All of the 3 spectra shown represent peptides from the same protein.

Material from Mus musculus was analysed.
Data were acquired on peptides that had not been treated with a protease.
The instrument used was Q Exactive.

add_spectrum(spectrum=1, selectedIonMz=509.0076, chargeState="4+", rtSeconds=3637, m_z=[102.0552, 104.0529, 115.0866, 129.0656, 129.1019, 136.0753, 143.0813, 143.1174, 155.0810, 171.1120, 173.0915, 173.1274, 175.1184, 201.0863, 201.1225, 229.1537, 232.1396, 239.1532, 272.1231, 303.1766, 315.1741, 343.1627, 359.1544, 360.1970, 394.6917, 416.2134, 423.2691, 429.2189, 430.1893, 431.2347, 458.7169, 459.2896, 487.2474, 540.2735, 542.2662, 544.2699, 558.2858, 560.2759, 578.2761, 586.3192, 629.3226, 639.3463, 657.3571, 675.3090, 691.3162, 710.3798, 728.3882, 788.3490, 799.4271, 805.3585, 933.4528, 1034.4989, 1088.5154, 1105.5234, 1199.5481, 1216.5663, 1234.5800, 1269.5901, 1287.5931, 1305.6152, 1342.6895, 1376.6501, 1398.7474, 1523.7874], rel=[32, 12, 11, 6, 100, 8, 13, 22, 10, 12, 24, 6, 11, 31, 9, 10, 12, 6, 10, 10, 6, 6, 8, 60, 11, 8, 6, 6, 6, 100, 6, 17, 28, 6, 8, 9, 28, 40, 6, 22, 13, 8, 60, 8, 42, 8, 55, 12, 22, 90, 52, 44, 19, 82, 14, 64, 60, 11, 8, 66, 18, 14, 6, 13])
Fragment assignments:
* 175.1184 = y1
* 232.1396 = y2
* 303.1766 = y3
* 360.1970 = y4
* 431.2347 = y5
* 560.2759 = y6
* 691.3162 = y7
* 805.3585 = y8
* 933.4528 = y9
* 1034.4989 = y10
* 1234.5800 = y12
* 1305.6152 = y13
* 1376.6501 = y14
* 171.1120 = b2
* 586.3192 = b6
* 657.3571 = b7
* 728.3882 = b8
* 799.4271 = b9
* 1342.6895 = b14
* 542.2662 = y6-H2O
* 458.7169 = y9-NH3++
* 1088.5154 = y11-NH3
* 544.2699 = y11-H2O++
* 1216.5663 = y12-H2O
* 639.3463 = b7-H2O
* 710.3798 = b8-H2O
* 143.1174 = a2
* 115.0866 = internal AA-CO
* 129.0656 = internal AG
* 143.0813 = internal AA
* 155.0810 = internal AT-H2O
* 173.0915 = internal AT
* 201.0863 = internal AE
* 272.1231 = internal AEA
* 343.1627 = internal AEAA
* 359.1544 = internal SAEA
* 416.2134 = internal KSAE
* 102.0552 = imm(E)
* 104.0529 = imm(M)
Candidate: AVKSAEAAAEATKNMEAGAGR
Confidence in the match: 99%

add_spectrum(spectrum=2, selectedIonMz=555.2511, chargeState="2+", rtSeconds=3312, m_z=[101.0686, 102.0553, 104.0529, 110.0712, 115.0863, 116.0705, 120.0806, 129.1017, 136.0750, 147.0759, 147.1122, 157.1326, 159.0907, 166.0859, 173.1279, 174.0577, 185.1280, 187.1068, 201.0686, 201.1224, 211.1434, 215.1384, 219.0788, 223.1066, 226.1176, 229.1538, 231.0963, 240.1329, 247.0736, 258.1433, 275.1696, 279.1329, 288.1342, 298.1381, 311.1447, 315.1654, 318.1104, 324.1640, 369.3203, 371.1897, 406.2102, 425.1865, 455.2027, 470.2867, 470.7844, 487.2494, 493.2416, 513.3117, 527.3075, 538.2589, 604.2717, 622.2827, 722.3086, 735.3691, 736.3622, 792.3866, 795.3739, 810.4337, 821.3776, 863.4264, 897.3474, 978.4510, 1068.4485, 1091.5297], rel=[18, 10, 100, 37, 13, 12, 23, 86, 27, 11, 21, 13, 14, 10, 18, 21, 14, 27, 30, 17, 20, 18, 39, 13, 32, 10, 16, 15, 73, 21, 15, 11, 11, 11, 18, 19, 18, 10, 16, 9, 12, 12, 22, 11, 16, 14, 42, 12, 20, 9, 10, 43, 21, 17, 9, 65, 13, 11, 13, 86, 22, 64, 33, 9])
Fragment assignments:
* 147.1122 = y1
* 275.1696 = y2
* 406.2102 = y3
* 493.2416 = y4
* 622.2827 = y5
* 735.3691 = y6
* 792.3866 = y7
* 863.4264 = y8
* 978.4510 = y9
* 247.0736 = b2
* 318.1104 = b3
* 129.1017 = y1-H2O
* 258.1433 = y2-NH3
* 604.2717 = y5-H2O
* 219.0788 = a2
* 371.1897 = internal AGLE
* 102.0553 = imm(E)
* 104.0529 = imm(M)
Candidate: MDAGLESMQK
Confidence in the match: 99%

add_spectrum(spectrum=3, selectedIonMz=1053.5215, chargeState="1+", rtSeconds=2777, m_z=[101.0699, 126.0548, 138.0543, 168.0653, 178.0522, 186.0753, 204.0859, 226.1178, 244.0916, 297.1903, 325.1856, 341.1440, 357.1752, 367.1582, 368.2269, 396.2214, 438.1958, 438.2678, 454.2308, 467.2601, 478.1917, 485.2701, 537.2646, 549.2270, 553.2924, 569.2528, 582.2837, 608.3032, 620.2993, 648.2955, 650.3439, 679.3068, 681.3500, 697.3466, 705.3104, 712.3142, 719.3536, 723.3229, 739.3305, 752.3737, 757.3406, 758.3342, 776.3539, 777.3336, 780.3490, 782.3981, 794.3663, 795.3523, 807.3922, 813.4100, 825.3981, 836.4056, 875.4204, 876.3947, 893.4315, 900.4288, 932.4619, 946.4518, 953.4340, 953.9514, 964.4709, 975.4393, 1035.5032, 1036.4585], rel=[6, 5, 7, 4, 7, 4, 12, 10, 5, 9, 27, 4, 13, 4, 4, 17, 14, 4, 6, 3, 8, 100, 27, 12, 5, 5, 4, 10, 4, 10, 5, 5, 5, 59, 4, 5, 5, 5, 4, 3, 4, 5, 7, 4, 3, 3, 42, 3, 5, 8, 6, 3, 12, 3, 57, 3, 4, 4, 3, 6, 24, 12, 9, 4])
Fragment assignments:
* 485.2701 = y6
* 697.3466 = y8
* 825.3981 = y9
* 357.1752 = b3
* 454.2308 = b4
* 569.2528 = b5
* 723.3229 = b7
* 794.3663 = b8
* 893.4315 = b9
* 964.4709 = b10
* 582.2837 = y7-H2O
* 807.3922 = y9-H2O
* 648.2955 = b6-H2O
* 705.3104 = b7-H2O
* 776.3539 = b8-H2O
* 777.3336 = b8-NH3
* 875.4204 = b9-H2O
* 876.3947 = b9-NH3
* 946.4518 = b10-H2O
* 1035.5032 = p-H2O
* 226.1178 = internal QP
* 244.0916 = internal DQ
* 325.1856 = internal PGAV
* 341.1440 = internal DQP
* 367.1582 = internal PDPG
* 396.2214 = internal PGAVA
* 438.1958 = internal QPDP
* 537.2646 = internal PDPGAV
* 101.0699 = imm(Q)
Candidate: LDQPDPGAVAA
Confidence in the match: 99%

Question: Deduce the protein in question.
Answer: Triokinase/FMN cyclase (Tkfc, Q8VC30).

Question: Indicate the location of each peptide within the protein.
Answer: MDAGLESMQK (475-484), AVKSAEAAAEATKNMEAGAGR (523-543), LDQPDPGAVAA (552-562).

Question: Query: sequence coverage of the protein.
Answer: They cover 7% of the protein, 42 of its 578 residues.